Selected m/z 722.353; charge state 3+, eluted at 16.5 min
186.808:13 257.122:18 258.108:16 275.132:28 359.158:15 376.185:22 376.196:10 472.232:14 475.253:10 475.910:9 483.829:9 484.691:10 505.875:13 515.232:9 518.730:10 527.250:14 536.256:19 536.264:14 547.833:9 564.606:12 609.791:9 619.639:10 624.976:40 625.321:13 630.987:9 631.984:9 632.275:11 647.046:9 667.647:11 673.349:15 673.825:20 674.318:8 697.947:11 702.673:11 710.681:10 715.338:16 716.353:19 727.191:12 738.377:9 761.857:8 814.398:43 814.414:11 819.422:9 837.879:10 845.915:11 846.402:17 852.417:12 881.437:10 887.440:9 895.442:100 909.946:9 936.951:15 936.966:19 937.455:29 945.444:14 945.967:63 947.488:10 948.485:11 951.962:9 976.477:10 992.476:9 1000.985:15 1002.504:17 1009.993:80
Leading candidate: SNNAKEAVEQFQKTDVTQQ (confidence 99%)
Share of listed intensity explained: 55% | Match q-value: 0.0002 | Protein's organism: Mus musculus | Neutral mass: 2164.037 Da | Residues the ladder does not order: S1-A7, K13-D15
Interpreted peaks:
mz,ion
258.108,y2-NH3
275.132,y2
359.158,y3-NH3
376.185,y3
472.232,b9^2
475.253,y4
527.250,b10-H2O^2
536.256,b10^2
609.791,b11^2
673.825,b12^2
715.338,b7
716.353,prec-H2O^3
814.398,b8
819.422,y7
845.915,b15^2
881.437,y15-NH3^2
895.442,b16^2
936.951,b17-H2O^2
937.455,b17-NH3^2
945.967,b17^2
947.488,y8
948.485,y8 iso1
1000.985,b18-H2O^2
1009.993,b18^2

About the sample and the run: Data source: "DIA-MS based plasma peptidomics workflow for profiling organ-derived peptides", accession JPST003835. The biological material was derived from Mus musculus. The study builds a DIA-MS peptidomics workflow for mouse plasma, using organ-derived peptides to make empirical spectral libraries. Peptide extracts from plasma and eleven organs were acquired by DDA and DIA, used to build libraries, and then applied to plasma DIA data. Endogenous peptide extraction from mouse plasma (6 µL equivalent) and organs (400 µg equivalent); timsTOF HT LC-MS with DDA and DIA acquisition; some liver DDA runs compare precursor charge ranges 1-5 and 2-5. The sample: material: kidney; extract: endogenous peptide extract. Sample preparation did not include digestion with a protease. What were the spectra measured on? timsTOF HT.